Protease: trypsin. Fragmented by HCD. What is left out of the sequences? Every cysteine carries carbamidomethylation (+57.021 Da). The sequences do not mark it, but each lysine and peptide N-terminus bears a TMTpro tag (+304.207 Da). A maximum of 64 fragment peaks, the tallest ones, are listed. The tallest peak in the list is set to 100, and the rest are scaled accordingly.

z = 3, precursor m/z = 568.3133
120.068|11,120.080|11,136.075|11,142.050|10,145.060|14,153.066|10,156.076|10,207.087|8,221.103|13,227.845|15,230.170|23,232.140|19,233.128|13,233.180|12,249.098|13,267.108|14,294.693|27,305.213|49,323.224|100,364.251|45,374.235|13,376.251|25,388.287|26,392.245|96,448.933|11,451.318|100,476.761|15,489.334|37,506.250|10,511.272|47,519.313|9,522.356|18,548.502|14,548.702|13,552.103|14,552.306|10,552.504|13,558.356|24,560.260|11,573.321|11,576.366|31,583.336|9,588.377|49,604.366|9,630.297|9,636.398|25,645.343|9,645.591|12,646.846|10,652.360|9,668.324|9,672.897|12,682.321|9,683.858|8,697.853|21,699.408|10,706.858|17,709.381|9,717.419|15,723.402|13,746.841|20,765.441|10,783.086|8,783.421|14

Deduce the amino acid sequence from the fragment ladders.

The precursor sits at m/z 568.3133 with charge 3+, so the neutral mass is 1701.918 Da.

y series, C-terminal end first, starting from the mass of water plus a proton (19.018):
y1 451.318: +432.300 = K(+304.21)
y2 522.356: +71.038 = A
y3 636.398: +114.042 = N
y4 765.441: +129.043 = E
Final y -> MH+: 937.48 = unidentified residues

From the N-terminus, the b series, with one proton (1.007) as its origin:
b1 376.251: +375.244 = A with the terminal +304.21
b2 489.334: +113.083 = L/I
b3 576.366: +87.032 = S
b4 723.402: +147.036 = M(+15.99)

Across the two ladders, b 723.402 to the complement of y 765.441: 215.09 = possibly N + T, or Q + S (order not shown)

The steps fix ALSM[Oxidation](215.09 Da)ENAK, where a mass stands for residues that they leave open. L = Leu or Ile.

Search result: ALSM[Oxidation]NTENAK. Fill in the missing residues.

- NT: calculated 215.091, observed 215.09
Its calculated mass is 1701.922 Da, and the precursor gives 1701.918.

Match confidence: near certain
Interpreted peaks: cleaved tag (305.213) | b1 (376.251) | y1 (451.318) | b2 (489.334) | y2 (522.356) | b3-18 (558.356) | b3 (576.366) | y3 (636.398) | b4 (723.402) | y4 (765.441)